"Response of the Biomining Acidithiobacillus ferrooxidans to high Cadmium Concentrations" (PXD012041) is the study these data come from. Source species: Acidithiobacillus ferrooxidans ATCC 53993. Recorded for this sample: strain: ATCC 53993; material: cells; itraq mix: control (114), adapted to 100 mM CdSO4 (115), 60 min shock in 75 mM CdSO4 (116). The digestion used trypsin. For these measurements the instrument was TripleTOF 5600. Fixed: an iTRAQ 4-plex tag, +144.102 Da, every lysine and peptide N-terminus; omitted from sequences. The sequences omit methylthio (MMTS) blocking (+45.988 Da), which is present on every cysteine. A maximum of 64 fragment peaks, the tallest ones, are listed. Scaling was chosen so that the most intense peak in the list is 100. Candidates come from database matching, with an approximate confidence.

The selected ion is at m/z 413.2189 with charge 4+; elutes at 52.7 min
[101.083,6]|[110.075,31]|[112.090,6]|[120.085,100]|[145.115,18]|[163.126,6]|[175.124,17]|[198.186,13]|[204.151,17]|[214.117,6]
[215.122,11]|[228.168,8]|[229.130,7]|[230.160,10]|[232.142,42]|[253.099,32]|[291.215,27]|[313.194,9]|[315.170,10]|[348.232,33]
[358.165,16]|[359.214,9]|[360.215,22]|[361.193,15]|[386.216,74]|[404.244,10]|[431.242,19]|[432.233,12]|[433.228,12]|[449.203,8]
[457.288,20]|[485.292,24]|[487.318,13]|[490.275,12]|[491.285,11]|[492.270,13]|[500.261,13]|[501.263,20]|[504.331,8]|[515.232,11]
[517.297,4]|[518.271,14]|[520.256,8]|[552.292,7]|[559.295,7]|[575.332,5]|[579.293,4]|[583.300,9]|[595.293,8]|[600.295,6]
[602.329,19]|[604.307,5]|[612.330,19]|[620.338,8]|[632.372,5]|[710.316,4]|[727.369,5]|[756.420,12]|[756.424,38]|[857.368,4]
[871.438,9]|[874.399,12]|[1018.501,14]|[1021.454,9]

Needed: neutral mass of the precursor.
Neutral mass = 4 × (m/z − 1.00728) = 1648.846 Da.

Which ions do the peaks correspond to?
291.22 -> y1+ | 348.23 -> y2+ | 504.33 -> y3+ | 756.42 -> y5+ | 871.44 -> y6+ | 1018.50 -> y7+ | 583.30 -> y8++ | 232.14 -> b1+ | 386.22 -> b3+ | 485.29 -> b4+ | 487.32 -> y3-NH3+ | 602.33 -> y4-NH3+ | 457.29 -> a4+

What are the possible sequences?
SPGVFFDHDRGK, 0.99

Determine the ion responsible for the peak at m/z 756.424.
The peak at m/z 756.424 belongs to y5+, i.e. the last 5 residues (HDRGK), charge 1+.